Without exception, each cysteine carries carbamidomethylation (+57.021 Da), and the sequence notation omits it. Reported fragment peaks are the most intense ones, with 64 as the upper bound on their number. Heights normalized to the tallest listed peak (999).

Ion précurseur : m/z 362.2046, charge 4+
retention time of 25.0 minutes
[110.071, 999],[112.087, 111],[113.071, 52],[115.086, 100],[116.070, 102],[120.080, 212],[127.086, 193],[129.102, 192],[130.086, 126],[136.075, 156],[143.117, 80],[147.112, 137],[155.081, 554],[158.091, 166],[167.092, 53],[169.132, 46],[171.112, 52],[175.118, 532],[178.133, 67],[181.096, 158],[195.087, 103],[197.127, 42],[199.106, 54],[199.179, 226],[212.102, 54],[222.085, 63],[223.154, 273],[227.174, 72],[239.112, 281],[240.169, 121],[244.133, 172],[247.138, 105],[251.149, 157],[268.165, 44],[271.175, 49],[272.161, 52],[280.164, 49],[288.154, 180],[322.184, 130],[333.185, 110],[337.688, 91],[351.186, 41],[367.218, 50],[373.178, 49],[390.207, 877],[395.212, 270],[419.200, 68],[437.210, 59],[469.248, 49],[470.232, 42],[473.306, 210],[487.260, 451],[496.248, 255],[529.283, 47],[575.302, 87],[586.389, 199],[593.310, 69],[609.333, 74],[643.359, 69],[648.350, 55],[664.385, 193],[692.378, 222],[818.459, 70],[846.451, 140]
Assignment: RTHPTVPGIPGGTR [99%]
Mods: none; Molecular formula: C62H104N22O18; Error: -0.4 ppm; Matched intensity: 64%; Backbone bonds with an ion: 8 of 13; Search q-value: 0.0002; Protein: Basic helix-loop-helix ARNT-like protein 1 (BMAL1, O00327); Taxon: Homo sapiens; Neutral mass: 1444.789 Da; Order not fixed by the main ion series: R1-H3, P4-T5, P7-G8, G12-T13
Ion assignments:
imm(H) 110.071
y4 390.207
internal-PG 155.081
y1 175.118
y5 487.260
internal-TH 239.112
b3 395.212
b6 692.378
a6 664.385
internal-PG-CO 127.086
b5-H2O++ 288.154
y5++ 244.133
y1-NH3 158.091
internal-PT-H2O 181.096
b8 846.451
imm(R-NH3) 112.087
y3 333.185
b6-H2O++ 337.688
b5-H2O 575.302
internal-GI-CO 143.117
a8 818.459
b5 593.310
internal-THPT 437.210
internal-PT 199.106
internal-PGG 212.102
internal-GI 171.112
a3 367.218
y5-H2O 469.248
y4-NH3 373.178
internal-VP-CO 169.132
internal-PGI 268.165
y5-NH3 470.232
internal-VP 197.127

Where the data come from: Organism(s): Homo sapiens. Digested with trypsin. Fragmentation: HCD; instrument: Q Exactive.